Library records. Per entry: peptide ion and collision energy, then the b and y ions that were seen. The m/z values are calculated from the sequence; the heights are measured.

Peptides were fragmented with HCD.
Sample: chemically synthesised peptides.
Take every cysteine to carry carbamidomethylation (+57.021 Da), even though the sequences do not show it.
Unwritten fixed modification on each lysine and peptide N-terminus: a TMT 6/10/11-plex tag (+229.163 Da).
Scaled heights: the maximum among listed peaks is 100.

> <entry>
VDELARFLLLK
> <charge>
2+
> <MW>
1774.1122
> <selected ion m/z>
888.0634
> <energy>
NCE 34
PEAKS
329.24 11.0 b1
376.28 43.0 y1
444.27 29.0 b2
457.27 2.0 b6²⁺
489.36 18.0 y2
509.85 2.0 y6²⁺
573.31 12.0 b3
587.35 2.0 b8²⁺
601.91 20.0 y8²⁺
602.44 16.0 y3
643.89 6.0 b9²⁺
666.43 100.0 y9²⁺
686.39 9.0 b4
700.43 11.0 b10²⁺
723.95 7.0 y10²⁺
757.43 6.0 b5
862.60 16.0 y5
913.53 10.0 b6
1018.70 3.0 y6
1060.60 3.0 b7
1089.73 6.0 y7
1173.68 7.0 b8
1202.82 8.0 y8
1286.77 12.0 b9
1331.86 18.0 y9
1399.85 21.0 b10
1446.89 15.0 y10

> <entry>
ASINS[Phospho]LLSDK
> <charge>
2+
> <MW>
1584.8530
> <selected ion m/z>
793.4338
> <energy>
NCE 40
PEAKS
301.21 36.0 b1
376.28 100.0 y1
388.24 40.0 b2
491.30 9.0 y2
501.32 15.0 b3
578.33 28.0 y3
615.37 22.0 b4
691.42 17.0 y4
804.50 9.0 y5

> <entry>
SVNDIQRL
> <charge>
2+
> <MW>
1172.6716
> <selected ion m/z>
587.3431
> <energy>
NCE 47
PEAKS
132.10 2.0 y1
288.20 5.0 y2
317.20 19.0 b1
416.27 51.0 b2
521.80 2.0 b7²⁺
529.35 23.0 y4
530.31 20.0 b3
645.34 100.0 b4
758.42 10.0 y6
857.48 2.0 y7

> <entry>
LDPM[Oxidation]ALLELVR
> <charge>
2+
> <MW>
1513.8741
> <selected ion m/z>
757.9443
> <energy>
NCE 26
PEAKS
175.12 13.6 y1
343.25 13.6 b1
387.27 9.1 y3
458.28 100.0 b2
1057.61 36.4 y9
1128.62 4.5 b8
1172.63 4.5 y10

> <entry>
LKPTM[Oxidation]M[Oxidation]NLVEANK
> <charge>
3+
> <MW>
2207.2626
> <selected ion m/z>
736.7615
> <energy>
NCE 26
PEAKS
350.76 16.7 b2²⁺
490.32 16.7 y2
561.36 50.0 y3
653.87 16.7 b7²⁺
690.40 100.0 y4
710.41 100.0 b8²⁺
759.94 83.3 b9²⁺
789.47 66.7 y5
824.46 33.3 b10²⁺